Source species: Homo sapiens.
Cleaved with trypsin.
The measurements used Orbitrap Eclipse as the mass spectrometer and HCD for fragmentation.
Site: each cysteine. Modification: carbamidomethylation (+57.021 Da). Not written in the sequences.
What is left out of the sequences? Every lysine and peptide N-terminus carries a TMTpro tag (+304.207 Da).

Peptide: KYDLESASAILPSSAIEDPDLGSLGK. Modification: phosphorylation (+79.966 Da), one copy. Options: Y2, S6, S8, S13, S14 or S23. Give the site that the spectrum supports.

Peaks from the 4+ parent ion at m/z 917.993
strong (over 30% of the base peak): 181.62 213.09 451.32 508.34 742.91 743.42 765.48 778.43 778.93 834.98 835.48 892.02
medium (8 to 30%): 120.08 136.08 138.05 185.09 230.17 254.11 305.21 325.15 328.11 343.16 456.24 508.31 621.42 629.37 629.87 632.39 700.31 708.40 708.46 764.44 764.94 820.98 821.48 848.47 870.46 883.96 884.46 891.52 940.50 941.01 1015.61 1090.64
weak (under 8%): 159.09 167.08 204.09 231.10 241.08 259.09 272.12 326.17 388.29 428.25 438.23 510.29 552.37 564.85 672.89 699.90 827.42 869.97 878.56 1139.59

Judged by b6(2+) at 672.89 and b7(2+) at 708.40, the fit is to S8 and not to S6. The observation of b9(2+) at 827.42, b10(2+) at 883.96 and b11(2+) at 940.50 is consistent with S8 and inconsistent with S13. Localization to S8 is in line with b3(2+) at 508.31, b5(2+) at 629.37 and b7(2+) at 708.40; localization to Y2 is not. Site = S8; peptide = KYDLESAS(ph)AILPSSAIEDPDLGSLGK.

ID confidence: 95%
Explained peaks:
ion	m/z
imm. Y	136.08
int(PS-H2O)	167.08
int(PS)	185.09
int(DP)	213.09
int(PSS-H2O)	254.11
int(PSS)	272.12
cleaved tag	305.21
int(PDL)	326.17
int(DPD)	328.11
int(PSSA)	343.16
y1	451.32
int(PSSAI)	456.24
b3(2+)	508.31
y2	508.34
b4(2+)	564.85
y3	621.42
b5(2+)	629.37
b5(2+) 13C	629.87
b6(2+)	672.89
b7-NH3(2+)	699.90
b7(2+)	708.40
y4	708.46
b8-H3PO4(2+)	742.91
b8-H3PO4(2+) 13C	743.42
y5	765.48
b9-H3PO4(2+)	778.43
b9-H3PO4(2+) 13C	778.93
b9(2+)	827.42
b10-H3PO4(2+)	834.98
b10-H3PO4(2+) 13C	835.48
y6	878.56
b10(2+)	883.96
b10(2+) 13C	884.46
b11-H3PO4(2+)	891.52
b11-H3PO4(2+) 13C	892.02
b11(2+)	940.50
b11(2+) 13C	941.01
b3	1015.61
y8	1090.64